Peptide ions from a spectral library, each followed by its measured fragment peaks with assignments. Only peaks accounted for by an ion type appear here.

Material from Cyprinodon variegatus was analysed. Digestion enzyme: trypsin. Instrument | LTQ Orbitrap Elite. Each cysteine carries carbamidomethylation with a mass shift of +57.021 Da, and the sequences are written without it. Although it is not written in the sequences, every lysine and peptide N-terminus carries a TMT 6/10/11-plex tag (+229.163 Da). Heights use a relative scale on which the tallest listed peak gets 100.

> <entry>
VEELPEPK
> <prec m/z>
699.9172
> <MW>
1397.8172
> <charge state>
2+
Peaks
mass=1070.5872, height=6 (y7) | mass=926.5024, height=9 (b6) | mass=898.5085, height=4 (a6) | mass=812.5022, height=4 (y5)
mass=602.3693, height=6 (y3) | mass=587.3243, height=82 (b3) | mass=559.3295, height=35 (a3) | mass=473.3286, height=100 (y2)
mass=458.2809, height=31 (b2) | mass=430.2868, height=8 (a2) | mass=376.2759, height=11 (y1) | mass=329.2392, height=16 (b1)
mass=301.2438, height=20 (a1) | mass=230.1704, height=97 (intact tag)
ID confidence: very strong

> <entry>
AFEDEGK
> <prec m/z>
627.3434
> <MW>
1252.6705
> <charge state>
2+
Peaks
mass=1253.6772, height=66 (precursor) | mass=953.4767, height=14 (y6) | mass=806.4091, height=10 (y5) | mass=692.3453, height=31 (b4)
mass=677.3657, height=13 (y4) | mass=577.3176, height=8 (b3) | mass=562.3392, height=19 (y3) | mass=545.3134, height=46 (y3-NH3)
mass=448.2755, height=11 (b2) | mass=433.2963, height=15 (y2) | mass=376.2758, height=11 (y1) | mass=301.2075, height=24 (b1)
mass=273.2125, height=21 (a1) | mass=230.1702, height=100 (intact tag) | mass=120.0809, height=8 (immonium F)
ID confidence: very strong

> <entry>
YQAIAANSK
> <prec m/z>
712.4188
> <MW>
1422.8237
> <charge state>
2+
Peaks
mass=1423.8348, height=41 (precursor) | mass=903.5402, height=10 (y7) | mass=847.4847, height=8 (b6) | mass=832.5076, height=9 (y6)
mass=776.4489, height=13 (b5) | mass=719.4240, height=25 (y5) | mass=705.4139, height=24 (b4) | mass=677.4213, height=14 (a4)
mass=648.3912, height=49 (y4) | mass=592.3301, height=34 (b3) | mass=577.3503, height=10 (y3) | mass=564.3312, height=8 (a3)
mass=521.2923, height=35 (b2) | mass=493.2966, height=8 (a2) | mass=463.3072, height=7 (y2) | mass=393.2334, height=22 (b1)
mass=376.2757, height=15 (y1) | mass=365.2383, height=15 (a1) | mass=230.1701, height=100 (intact tag)
ID confidence: very strong